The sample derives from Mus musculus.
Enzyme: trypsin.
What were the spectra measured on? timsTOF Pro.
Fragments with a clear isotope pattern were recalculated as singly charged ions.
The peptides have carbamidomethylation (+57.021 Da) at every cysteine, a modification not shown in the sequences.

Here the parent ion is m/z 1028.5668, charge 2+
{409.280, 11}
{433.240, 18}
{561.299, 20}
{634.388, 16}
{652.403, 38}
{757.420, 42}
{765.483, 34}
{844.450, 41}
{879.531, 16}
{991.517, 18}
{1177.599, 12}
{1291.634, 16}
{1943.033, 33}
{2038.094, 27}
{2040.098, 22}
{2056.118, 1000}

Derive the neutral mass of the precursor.
Evaluating 2 × (m/z − 1.00728) gives 2055.119 Da.

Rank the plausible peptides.
#1 IPVVGSVLNWFSPVQASQK, 0.99

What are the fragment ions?
433.240 -> y4, 561.299 -> y5, 757.420 -> y7, 844.450 -> y8, 991.517 -> y9, 1177.599 -> y10, 1291.634 -> y11, 1943.033 -> y18, 409.280 -> b4, 652.403 -> b7, 765.483 -> b8, 879.531 -> b9, 634.388 -> b7-H2O, 2056.118 -> prec

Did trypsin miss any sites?
No site was missed.

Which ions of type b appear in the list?
b4, b7, b8 and b9.

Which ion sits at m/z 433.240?
m/z 433.240 is due to y4, that is, the last 4 residues (ASQK), charge 1+.

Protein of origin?
Pyridoxal-dependent decarboxylase domain-containing protein 1 (Pdxdc1, Q99K01), residues 641 to 659.